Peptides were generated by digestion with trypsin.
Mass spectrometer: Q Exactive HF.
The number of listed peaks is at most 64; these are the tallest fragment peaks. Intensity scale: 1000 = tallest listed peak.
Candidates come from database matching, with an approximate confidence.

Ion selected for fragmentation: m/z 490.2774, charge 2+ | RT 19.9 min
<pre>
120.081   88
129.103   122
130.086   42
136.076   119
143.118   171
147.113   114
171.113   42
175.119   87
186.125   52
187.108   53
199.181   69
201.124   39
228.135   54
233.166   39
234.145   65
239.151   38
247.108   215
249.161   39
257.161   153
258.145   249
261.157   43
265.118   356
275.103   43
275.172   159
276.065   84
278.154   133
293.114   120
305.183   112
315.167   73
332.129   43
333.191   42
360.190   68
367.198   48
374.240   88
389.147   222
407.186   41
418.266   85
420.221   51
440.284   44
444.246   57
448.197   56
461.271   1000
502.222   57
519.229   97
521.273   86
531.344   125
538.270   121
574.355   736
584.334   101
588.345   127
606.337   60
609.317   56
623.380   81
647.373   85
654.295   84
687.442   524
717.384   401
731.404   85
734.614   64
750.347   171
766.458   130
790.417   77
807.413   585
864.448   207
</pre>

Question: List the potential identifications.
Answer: EYLISVQK
Estimated confidence: very high

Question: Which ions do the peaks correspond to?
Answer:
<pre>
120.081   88 [?]
129.103   122 [y(1)-H2O]
130.086   42 [y(1)-NH3]
136.076   119 [immonium Y]
143.118   171 [?]
147.113   114 [y(1)]
171.113   42 [?]
175.119   87 [?]
186.125   52 [?]
187.108   53 [int. SV]
199.181   69 [?]
201.124   39 [int. IS]
228.135   54 [int. VQ]
233.166   39 [?]
234.145   65 [?]
239.151   38 [?]
247.108   215 [?]
249.161   39 [?]
257.161   153 [y(2)-H2O]
258.145   249 [y(2)-NH3]
261.157   43 [?]
265.118   356 [a(2)]
275.103   43 [b(2)-H2O]
275.172   159 [y(2)]
276.065   84 [?]
278.154   133 [?]
293.114   120 [b(2)]
305.183   112 [?]
315.167   73 [int. SVQ]
332.129   43 [?]
333.191   42 [?]
360.190   68 [?]
367.198   48 [?]
374.240   88 [y(3)]
389.147   222 [?]
407.186   41 [?]
418.266   85 [?]
420.221   51 [?]
440.284   44 [?]
444.246   57 [y(4)-NH3]
448.197   56 [?]
461.271   1000 [y(4)]
502.222   57 [?]
519.229   97 [?]
521.273   86 [?]
531.344   125 [?]
538.270   121 [?]
574.355   736 [y(5)]
584.334   101 [?]
588.345   127 [?]
606.337   60 [?]
609.317   56 [?]
623.380   81 [?]
647.373   85 [?]
654.295   84 [?]
687.442   524 [y(6)]
717.384   401 [?]
731.404   85 [?]
734.614   64 [?]
750.347   171 [?]
766.458   130 [?]
790.417   77 [?]
807.413   585 [?]
864.448   207 [?]
</pre>

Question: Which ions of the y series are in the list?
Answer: y1, y2, y3, y4, y5 and y6.

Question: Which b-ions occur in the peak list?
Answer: b2.